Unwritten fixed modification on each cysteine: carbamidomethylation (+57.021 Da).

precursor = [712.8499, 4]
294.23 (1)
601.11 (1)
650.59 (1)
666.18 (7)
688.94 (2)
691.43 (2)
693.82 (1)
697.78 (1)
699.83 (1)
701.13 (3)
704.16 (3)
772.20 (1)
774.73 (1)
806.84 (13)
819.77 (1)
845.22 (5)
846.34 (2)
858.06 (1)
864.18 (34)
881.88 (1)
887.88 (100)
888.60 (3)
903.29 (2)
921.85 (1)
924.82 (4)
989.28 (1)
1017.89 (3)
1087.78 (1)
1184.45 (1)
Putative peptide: STAGDNRLGGDDFDQVIIDHLVSEFK, strong
Modifications: none
Formula: C123H190N34O44
Calculated monoisotopic mass: 2847.3675 Da
Mass error: +1.0 ppm
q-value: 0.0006
Protein match: Chaperone protein DnaK (dnaK, P17820)
Residues: 190-215
Species: Bacillus subtilis
Annotation:
* 806.84 = y21^3
* 864.18 = y23^3
* 887.88 = y24^3
* 903.29 = y15^2
* 1017.89 = y18^2

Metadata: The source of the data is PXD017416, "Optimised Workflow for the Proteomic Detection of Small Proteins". Sampled organism(s): Bacillus subtilis subsp. subtilis str. 168. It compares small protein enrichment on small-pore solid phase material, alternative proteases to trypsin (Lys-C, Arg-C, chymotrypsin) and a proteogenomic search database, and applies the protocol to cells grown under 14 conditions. The peptides come from proteins digested with trypsin. Precursor fragmentation: CID. Fragment m/z values are accurate only to about 0.5.